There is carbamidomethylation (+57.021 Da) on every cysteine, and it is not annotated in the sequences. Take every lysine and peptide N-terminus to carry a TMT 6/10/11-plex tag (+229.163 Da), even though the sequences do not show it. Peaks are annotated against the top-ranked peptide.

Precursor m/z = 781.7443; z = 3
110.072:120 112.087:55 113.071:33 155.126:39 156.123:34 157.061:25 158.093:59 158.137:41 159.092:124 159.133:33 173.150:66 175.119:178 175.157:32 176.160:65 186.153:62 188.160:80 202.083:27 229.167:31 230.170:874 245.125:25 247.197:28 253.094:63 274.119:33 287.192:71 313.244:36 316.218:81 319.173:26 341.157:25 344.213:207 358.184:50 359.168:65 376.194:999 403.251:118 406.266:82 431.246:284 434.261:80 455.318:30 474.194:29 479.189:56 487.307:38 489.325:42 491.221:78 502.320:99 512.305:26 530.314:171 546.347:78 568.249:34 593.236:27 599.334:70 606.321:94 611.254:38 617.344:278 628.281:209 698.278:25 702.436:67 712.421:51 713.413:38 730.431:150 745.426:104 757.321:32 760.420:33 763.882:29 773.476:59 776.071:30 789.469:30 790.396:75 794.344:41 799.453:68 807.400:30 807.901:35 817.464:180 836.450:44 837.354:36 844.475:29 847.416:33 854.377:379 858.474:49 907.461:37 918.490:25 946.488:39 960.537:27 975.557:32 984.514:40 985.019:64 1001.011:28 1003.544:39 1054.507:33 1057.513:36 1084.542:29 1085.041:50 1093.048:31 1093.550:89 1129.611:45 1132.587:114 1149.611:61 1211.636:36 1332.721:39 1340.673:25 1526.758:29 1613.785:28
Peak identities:
175.119 → y_1 +R
319.173 → y_3 +GS
376.194 → y_4 +G
491.221 → y_5 +D
628.281 → y_6 +H
757.321 → y_7 +E
854.377 → y_8 +P
1211.636 → y_9 +K
606.321 → y_9^2
1340.673 → y_10 +E
1526.758 → y_11 +W
763.882 → y_11^2
1613.785 → y_12 +S
807.400 → y_12^2
907.461 → y_14^2 +SL
344.213 → b_1 +N
431.246 → b_2 +S
530.314 → b_3 +V
617.344 → b_4 +S
730.431 → b_5 +L
817.464 → b_6 +S
1003.544 → b_7 +W
1132.587 → b_8 +E
745.426 → b_9^2 +K
858.474 → b_11^2 +PE
984.514 → b_13^2 +HD
158.093 → y_1-17
245.125 → y_2-17
358.184 → y_4-18
359.168 → y_4-17
474.194 → y_5-17
611.254 → y_6-17
837.354 → y_8-17
512.305 → b_3-18
599.334 → b_4-18
712.421 → b_5-18
799.453 → b_6-18
918.490 → b_12-17^2
316.218 → a_1
403.251 → a_2
502.320 → a_3
702.436 → a_5
789.469 → a_6
776.071 → precursor-17^3
202.083 → GGS internal
253.094 → HD internal
274.119 → SW internal
455.318 → KP internal
479.189 → PEHD internal
487.307 → EK internal
593.236 → PEHDGG internal
760.420 → SWEK internal
110.072 → immonium H
112.087 → immonium R-17
159.092 → immonium W
230.170 → whole tag
807.901 → y_12^2 isotope
985.019 → b_13^2 isotope
Proposed peptides:
1. NSVSLSWEKPEHDGGSR (0.99)
Theoretical neutral mass: 2342.2021 Da | Bonds covered: 15 of 16 | Organism: Mus musculus | Order taken from the database: G15-S16

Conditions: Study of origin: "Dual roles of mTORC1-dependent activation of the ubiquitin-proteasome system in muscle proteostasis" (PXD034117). The sample material stems from Mus musculus. Conditions of this sample: material: skeletal muscle. The digest was prepared with trypsin. For these measurements the instrument was Q Exactive HF.